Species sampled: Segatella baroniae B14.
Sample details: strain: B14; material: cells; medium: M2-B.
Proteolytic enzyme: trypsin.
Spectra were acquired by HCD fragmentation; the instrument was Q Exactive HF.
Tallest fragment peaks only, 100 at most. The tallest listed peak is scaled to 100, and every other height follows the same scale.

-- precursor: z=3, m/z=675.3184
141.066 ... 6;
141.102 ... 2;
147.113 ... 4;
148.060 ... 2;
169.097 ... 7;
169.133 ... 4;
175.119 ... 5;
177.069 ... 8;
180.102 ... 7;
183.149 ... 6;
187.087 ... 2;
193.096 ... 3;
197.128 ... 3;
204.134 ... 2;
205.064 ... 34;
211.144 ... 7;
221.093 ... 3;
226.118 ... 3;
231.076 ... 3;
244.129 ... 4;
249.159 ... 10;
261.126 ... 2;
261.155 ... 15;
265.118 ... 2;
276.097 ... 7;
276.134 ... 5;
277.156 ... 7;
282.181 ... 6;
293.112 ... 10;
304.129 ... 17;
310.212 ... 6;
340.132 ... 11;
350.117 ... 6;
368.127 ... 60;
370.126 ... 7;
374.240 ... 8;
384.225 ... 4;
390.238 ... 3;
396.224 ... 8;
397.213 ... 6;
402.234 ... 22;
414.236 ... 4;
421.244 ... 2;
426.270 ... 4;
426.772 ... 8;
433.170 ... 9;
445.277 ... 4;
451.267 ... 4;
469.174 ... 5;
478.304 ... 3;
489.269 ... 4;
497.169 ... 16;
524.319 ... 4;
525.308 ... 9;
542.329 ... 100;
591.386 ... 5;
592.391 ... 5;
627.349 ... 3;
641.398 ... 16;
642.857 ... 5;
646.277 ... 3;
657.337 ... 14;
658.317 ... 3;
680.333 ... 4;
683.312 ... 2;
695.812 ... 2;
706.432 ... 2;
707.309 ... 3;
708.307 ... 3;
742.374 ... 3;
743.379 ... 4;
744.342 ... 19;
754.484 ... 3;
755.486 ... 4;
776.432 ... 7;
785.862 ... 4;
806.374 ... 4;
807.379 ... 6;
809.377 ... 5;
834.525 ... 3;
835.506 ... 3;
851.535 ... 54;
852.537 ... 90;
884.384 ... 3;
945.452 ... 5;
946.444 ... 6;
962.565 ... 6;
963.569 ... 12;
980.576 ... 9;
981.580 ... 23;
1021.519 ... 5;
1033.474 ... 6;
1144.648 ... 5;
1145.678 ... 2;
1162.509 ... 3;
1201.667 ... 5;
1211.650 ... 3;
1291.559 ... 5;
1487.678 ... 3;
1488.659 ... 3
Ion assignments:
* 175.119 = y1 +R
* 451.267 = y3 +YI
* 680.333 = y5 +ND
* 809.377 = y6 +E
* 946.444 = y7 +H
* 1033.474 = y8 +S
* 1162.509 = y9 +E
* 1291.559 = y10 +E
* 646.277 = y10 2+
* 695.812 = y11 2+ +V
* 1487.678 = y12 +P
* 744.342 = y12 2+
* 277.156 = b2 +YL
* 390.238 = b3 +L
* 249.159 = a2
Putative peptide: YLLM[+15.9949]PVEESHENDYIR
Match confidence: fairly high
Modified residues: oxidation on M4
Chemical formula: C89H134N22O30S
Calculated monoisotopic mass: 2022.9357 Da
Mass error: -1.1 ppm
Explained intensity: 9%
Protein match: Fructan beta-(2,6)-fructosidase (sacC, D8DUL1)
Measured neutral mass: 2022.933 Da
Stretches of unproven order: Y1-L2, N12-D13, Y14-I15
Likely interfering peptide: M[+15.9949]GYEPIVPALNK, charge 2, m/z 674.35; its peaks: y1 147.113, b2 205.064, y2 261.155, b3 368.127, y3 374.240, y4 445.277, b4 497.169, y5 542.329, y6 641.398, b6 707.309, y7 754.484, b7 806.374, y8 851.535, y9 980.576